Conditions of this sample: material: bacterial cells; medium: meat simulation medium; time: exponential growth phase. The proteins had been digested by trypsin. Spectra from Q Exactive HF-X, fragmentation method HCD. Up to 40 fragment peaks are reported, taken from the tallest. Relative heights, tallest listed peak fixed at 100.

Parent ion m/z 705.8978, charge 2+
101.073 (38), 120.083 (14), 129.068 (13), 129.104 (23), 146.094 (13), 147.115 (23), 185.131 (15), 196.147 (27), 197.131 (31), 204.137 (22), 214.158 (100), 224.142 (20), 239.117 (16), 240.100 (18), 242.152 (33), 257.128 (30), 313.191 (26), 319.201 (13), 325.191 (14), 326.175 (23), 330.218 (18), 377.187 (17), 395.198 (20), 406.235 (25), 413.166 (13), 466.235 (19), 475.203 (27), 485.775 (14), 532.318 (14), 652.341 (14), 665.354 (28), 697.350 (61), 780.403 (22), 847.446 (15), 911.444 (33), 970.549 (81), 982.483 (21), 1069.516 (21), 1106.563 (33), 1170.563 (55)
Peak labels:
* 147.115 = y1 +K
* 532.318 = y5
* 970.549 = y9
* 485.775 = y9++
* 185.131 = b2 +LA
* 313.191 = b3 +Q
* 780.403 = b7
* 129.104 = y1-H2O
* 101.073 = imm Q
Call: LAQQPQNVANSLK
Probability correct: 99%
Modified residues: none | Theoretical neutral mass: 1409.7627 Da | Precursor mass error: +13.0 ppm | Share of listed intensity explained: 24% | Bonds covered: 6 of 12 | Protein match: Putative 2-succinyl-6-hydroxy-2,4-cyclohexadiene-1-carboxylate synthase (menH, A0A9Q3XU69) | Organism: Leuconostoc gasicomitatum
Likely interfering peptide: QITSAMQM(ox)VSTAK (2+), giving b2 242.152, y3 319.201, y4 406.235, y6 652.341, y8 911.444, y9 982.483, y10 1069.516, y11 1170.563